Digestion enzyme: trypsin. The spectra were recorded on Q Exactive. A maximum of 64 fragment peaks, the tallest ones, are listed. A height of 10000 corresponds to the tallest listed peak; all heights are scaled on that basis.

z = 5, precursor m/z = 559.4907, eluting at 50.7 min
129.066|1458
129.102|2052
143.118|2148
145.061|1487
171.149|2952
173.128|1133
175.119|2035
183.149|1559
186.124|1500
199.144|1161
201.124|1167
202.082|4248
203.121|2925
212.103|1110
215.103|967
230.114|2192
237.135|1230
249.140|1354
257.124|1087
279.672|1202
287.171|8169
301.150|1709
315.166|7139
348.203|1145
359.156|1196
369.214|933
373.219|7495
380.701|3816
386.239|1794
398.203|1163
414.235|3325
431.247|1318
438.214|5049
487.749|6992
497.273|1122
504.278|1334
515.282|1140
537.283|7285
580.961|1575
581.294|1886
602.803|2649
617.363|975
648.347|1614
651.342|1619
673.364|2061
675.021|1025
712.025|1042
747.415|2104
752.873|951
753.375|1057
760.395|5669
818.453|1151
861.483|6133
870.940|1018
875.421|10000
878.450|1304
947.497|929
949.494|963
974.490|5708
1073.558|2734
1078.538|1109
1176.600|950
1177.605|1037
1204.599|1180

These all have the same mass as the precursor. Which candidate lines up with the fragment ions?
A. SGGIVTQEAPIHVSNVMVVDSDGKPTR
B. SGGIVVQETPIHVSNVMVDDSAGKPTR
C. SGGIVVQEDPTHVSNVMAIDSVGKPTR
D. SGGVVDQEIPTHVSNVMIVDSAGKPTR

Choice A, SGGIVTQEAPIHVSNVMVVDSDGKPTR.

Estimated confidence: near certain
Fragment annotation: 145.061 b2, 171.149 int VV-CO, 173.128 int VT-CO, 175.119 y1, 186.124 int GK, 199.144 int VV, 201.124 int VT, 202.082 b3, 212.103 int TQ-H2O, 215.103 int VD, 230.114 int TQ, 237.135 int HV, 279.672 y5++, 287.171 a4, 301.150 int VSN, 315.166 b4, 348.203 int PIH, 359.156 int TQE, 373.219 y3, 380.701 y7++, 386.239 a5, 398.203 int DGKP, 414.235 b5, 438.214 y8++, 487.749 y9++, 497.273 b6-H2O, 515.282 b6, 537.283 y10++, 580.961 y16+++, 581.294 y16+++ isotope, 602.803 y11++, 648.347 int PIHVSN, 673.364 y6, 752.873 y14++, 753.375 y14++ isotope, 760.395 y7, 870.940 y16++, 875.421 y8, 974.490 y9, 1073.558 y10, 1204.599 y11
Probable second peptide in the scan: AGQPFLSIER, charge 2, m/z 559.30; its peaks: 129.066 b2, 257.124 b3, 504.278 y4, 617.363 y5, 861.483 y7